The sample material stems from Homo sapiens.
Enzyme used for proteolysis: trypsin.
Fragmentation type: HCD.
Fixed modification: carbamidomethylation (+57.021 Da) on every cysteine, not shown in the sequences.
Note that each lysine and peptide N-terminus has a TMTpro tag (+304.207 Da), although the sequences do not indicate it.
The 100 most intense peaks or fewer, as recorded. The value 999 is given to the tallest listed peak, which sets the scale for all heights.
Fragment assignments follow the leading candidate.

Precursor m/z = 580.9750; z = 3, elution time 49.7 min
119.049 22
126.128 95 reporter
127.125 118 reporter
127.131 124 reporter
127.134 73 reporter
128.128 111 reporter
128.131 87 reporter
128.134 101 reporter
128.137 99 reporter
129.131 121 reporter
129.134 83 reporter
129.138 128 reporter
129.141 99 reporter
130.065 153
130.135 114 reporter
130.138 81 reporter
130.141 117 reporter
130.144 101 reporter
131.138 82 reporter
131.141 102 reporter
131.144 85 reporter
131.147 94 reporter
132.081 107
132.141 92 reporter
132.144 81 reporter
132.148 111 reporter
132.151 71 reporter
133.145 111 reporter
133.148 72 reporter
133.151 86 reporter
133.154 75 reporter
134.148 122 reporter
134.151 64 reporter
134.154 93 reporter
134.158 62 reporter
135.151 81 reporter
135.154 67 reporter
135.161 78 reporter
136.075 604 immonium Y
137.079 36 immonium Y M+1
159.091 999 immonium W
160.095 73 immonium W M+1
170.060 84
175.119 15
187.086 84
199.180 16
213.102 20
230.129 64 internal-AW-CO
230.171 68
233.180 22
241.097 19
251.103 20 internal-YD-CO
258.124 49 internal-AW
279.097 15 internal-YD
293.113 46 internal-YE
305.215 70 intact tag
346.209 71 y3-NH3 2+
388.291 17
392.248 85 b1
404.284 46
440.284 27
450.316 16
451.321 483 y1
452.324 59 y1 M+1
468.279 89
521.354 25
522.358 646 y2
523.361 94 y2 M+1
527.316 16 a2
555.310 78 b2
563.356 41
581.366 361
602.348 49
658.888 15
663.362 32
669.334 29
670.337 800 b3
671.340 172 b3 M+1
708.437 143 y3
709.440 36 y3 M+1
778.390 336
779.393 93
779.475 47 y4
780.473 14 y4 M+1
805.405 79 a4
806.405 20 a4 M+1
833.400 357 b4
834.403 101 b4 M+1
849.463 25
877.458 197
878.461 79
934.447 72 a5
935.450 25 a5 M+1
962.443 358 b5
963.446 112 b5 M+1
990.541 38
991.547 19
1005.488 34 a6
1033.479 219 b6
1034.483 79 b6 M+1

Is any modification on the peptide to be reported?
No, there is none to report.

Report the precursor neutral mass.
First m/z − 1.00728, then × 3: 1739.903 Da.

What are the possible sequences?
SYDYEAWAK
ID confidence: high, 99%
Also possible: none in contention

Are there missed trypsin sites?
It has none.